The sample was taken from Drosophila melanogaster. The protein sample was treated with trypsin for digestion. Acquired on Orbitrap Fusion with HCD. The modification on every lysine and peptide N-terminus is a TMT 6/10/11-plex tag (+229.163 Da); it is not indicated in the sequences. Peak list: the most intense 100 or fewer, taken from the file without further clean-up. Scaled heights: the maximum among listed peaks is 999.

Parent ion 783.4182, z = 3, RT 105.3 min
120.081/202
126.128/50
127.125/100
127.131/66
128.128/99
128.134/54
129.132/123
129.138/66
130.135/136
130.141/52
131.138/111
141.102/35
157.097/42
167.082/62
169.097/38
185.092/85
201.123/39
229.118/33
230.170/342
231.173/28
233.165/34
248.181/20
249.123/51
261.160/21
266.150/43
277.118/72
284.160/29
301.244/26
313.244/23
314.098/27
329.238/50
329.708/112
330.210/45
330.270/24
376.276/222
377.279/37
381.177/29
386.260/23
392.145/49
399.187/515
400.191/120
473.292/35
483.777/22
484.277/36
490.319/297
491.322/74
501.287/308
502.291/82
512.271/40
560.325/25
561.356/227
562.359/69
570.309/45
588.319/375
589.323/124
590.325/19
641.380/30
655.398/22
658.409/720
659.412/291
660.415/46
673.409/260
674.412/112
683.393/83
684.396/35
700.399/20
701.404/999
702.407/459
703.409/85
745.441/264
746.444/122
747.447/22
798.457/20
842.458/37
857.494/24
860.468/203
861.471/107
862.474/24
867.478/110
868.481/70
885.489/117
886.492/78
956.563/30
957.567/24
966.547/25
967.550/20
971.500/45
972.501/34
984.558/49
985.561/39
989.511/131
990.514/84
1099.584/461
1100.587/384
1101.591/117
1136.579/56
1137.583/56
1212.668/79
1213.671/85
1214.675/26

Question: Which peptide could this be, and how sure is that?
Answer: VGDSLPSVDLFEDSPANK
Confidence: 0.99

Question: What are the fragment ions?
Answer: 376.276 is y1+; 490.319 is y2+; 561.356 is y3+; 658.409 is y4+; 329.708 is y4++; 745.441 is y5+; 860.468 is y6+; 989.511 is y7+; 1136.579 is y8+; 329.238 is b1+; 386.260 is b2+; 501.287 is b3+; 588.319 is b4+; 701.404 is b5+; 798.457 is b6+; 885.489 is b7+; 984.558 is b8+; 1099.584 is b9+; 1212.668 is b10+; 641.380 is y4-NH3+; 842.458 is y6-H2O+; 971.500 is y7-H2O+; 570.309 is b4-H2O+; 683.393 is b5-H2O+; 867.478 is b7-H2O+; 966.547 is b8-H2O+; 301.244 is a1+; 473.292 is a3+; 560.325 is a4+; 673.409 is a5+; 857.494 is a7+; 956.563 is a8+; 141.102 is internal PA-CO; 157.097 is internal PS-CO; 167.082 is internal PS-H2O; 169.097 is internal PA; 185.092 is internal PS; 201.123 is internal SL; 229.118 is internal DL; 233.165 is internal LF-CO; 249.123 is internal FE-CO; 261.160 is internal LF; 266.150 is internal PSV-H2O; 277.118 is internal FE; 284.160 is internal PSV; 392.145 is internal FED; 399.187 is internal PSVD; 512.271 is internal PSVDL; 120.081 is imm(F); 230.170 is intact tag; 126.128 is tag reporter; 127.125 is tag reporter; 127.131 is tag reporter; 128.128 is tag reporter; 128.134 is tag reporter; 129.132 is tag reporter; 129.138 is tag reporter; 130.135 is tag reporter; 130.141 is tag reporter; 131.138 is tag reporter; 231.173 is intact tag 13C; 330.210 is y4++ 13C; 377.279 is y1+ 13C; 400.191 is internal PSVD 13C; 491.322 is y2+ 13C; 502.291 is b3+ 13C; 562.359 is y3+ 13C; 589.323 is b4+ 13C; 590.325 is b4+ 13C2; 659.412 is y4+ 13C; 660.415 is y4+ 13C2; 674.412 is a5+ 13C; 684.396 is b5-H2O+ 13C; 702.407 is b5+ 13C; 703.409 is b5+ 13C2; 746.444 is y5+ 13C; 747.447 is y5+ 13C2; 861.471 is y6+ 13C; 862.474 is y6+ 13C2; 868.481 is b7-H2O+ 13C; 886.492 is b7+ 13C; 957.567 is a8+ 13C; 967.550 is b8-H2O+ 13C; 972.501 is y7-H2O+ 13C; 985.561 is b8+ 13C; 990.514 is y7+ 13C; 1100.587 is b9+ 13C; 1101.591 is b9+ 13C2; 1137.583 is y8+ 13C; 1213.671 is b10+ 13C; 1214.675 is b10+ 13C2

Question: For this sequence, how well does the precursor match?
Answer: The computed m/z is 783.4177; the error is therefore +0.6 ppm.

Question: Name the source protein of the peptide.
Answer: Peroxiredoxin-5 (Prx5, Q960M4), residues 37 to 54.

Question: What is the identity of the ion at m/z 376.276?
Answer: The peak at m/z 376.276 comes from y1+, that is, the last residue (K), charge 1+.